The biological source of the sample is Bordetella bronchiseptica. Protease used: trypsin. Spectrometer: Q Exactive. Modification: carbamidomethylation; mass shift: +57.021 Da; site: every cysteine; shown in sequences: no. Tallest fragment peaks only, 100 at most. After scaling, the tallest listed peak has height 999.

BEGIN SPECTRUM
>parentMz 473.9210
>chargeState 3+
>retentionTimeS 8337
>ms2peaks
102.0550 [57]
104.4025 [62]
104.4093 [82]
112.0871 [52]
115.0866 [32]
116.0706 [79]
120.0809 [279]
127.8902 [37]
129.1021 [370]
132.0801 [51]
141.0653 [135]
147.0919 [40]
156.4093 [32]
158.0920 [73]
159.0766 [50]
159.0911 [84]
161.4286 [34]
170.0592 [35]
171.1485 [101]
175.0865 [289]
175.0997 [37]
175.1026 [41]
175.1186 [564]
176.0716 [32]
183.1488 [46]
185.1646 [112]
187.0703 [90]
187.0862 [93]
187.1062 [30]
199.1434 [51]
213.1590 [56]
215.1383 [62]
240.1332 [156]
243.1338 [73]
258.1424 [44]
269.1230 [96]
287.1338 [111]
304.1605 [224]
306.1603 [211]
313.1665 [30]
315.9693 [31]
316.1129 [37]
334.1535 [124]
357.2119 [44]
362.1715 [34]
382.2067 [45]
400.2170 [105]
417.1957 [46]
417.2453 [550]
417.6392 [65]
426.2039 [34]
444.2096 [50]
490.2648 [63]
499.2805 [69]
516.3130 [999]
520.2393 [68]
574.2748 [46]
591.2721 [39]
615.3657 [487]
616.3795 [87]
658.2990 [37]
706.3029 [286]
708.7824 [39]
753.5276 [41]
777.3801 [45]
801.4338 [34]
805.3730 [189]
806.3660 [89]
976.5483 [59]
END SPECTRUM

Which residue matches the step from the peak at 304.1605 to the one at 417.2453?
The residue matching the gap of 113.0848 is leucine or isoleucine (L/I), residue mass 113.0841.

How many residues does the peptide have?
Peptide length = 12 residues.

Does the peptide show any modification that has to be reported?
No, there is none to report.

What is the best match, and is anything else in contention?
- ADEKFDVVVLER [99%]

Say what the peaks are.
102.0550,imm. E
112.0871,imm. R-NH3
120.0809,imm. F
158.0920,y1-NH3
159.0766,a2
171.1485,internal VV-CO
175.1186,y1
185.1646,internal VL-CO
187.0703,b2
199.1434,internal VV
213.1590,internal VL
215.1383,internal LE-CO
240.1332,internal EK-H2O
243.1338,internal LE
258.1424,internal EK
287.1338,y2-NH3
304.1605,y2
316.1129,b3
362.1715,internal FDV
400.2170,y3-NH3
417.2453,y3
444.2096,b4
490.2648,internal KFDV
499.2805,y4-NH3
516.3130,y4
520.2393,internal DEKF
591.2721,b5
706.3029,b6
777.3801,a7
805.3730,b7
976.5483,y8